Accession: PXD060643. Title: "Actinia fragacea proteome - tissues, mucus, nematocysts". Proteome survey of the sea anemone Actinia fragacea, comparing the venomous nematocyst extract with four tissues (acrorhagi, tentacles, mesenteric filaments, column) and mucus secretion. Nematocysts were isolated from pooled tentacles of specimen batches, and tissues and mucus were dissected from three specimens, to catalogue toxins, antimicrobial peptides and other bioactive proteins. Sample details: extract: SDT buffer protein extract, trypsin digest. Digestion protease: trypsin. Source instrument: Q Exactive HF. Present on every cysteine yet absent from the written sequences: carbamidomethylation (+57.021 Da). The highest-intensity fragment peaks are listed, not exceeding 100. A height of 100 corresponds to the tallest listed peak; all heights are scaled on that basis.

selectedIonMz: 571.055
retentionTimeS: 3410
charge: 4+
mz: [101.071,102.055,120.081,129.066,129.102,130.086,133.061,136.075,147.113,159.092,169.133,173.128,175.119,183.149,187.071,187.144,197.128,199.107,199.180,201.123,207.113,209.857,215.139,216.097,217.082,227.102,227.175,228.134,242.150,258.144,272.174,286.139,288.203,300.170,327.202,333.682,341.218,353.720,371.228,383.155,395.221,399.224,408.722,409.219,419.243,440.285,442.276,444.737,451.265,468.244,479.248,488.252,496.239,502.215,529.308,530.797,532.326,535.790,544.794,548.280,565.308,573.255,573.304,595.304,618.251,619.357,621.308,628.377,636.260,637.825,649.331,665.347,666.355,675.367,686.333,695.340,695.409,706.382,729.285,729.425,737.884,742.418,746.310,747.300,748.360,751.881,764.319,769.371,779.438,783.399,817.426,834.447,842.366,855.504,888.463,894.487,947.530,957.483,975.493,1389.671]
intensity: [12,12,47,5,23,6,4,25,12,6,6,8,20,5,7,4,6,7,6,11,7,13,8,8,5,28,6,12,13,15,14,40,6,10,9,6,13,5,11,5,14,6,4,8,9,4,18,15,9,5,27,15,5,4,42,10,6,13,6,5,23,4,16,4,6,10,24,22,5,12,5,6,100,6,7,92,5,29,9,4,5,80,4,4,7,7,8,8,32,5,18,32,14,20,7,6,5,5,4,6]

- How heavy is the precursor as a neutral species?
  Evaluating 4 × (m/z − 1.00728) gives 2280.191 Da.

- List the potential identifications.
  - TERPHPVASIGEDLITNYIR, high

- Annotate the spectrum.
  - imm E, 102.055
- imm Y, 136.075
- y1, 175.119
- int. VAS, 258.144
- y2, 288.203
- y5^2, 333.682
- int. VASI, 371.228
- b7^2, 409.219
- b8^2, 444.737
- y3, 451.265
- b9-18^2, 479.248
- b9^2, 488.252
- b10-18^2, 535.790
- b10^2, 544.794
- y4-17, 548.280
- y4, 565.308
- b11^2, 573.304
- b5, 621.308
- b12^2, 637.825
- y5-17, 649.331
- y5, 666.355
- b13-18^2, 686.333
- b13^2, 695.340
- b14^2, 751.881
- y6, 779.438
- b7, 817.426
- b8, 888.463
- b9-18, 957.483
- b9, 975.493
- b13, 1389.671